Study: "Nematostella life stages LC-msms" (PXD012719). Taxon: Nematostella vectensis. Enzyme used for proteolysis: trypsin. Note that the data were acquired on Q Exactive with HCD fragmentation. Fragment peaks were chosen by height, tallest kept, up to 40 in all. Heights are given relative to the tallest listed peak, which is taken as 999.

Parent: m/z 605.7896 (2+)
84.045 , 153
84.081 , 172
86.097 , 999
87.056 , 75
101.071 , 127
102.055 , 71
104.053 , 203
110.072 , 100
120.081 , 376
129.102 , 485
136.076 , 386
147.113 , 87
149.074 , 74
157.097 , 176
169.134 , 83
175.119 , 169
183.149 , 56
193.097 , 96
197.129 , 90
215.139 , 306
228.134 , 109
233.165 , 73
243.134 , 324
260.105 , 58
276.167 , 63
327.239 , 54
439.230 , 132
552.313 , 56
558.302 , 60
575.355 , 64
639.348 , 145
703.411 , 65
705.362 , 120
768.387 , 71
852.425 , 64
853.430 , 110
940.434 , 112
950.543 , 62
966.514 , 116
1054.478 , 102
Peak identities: 86.097: immonium L/I; 129.102: a1; 136.076: immonium Y; 157.097: b1; 175.119: y1; 84.045: immonium E-H2O; 639.348: y5; 439.230: y3; 940.434: y8; 1054.478: y9; 87.056: immonium N; 102.055: immonium E; 768.387: y6; 276.167: y2; 552.313: y4
Peptide: [+43.0058]-LNGDESIYTR
Probability: 90%
Calculated monoisotopic mass: 1209.5626 Da; Precursor mass error: +1.7 ppm; Matched intensity: 51%; Backbone bonds with an ion: 8 of 9; Organism: Nematostella vectensis; Precursor neutral mass: 1209.565 Da; Order taken from the database: G3-D4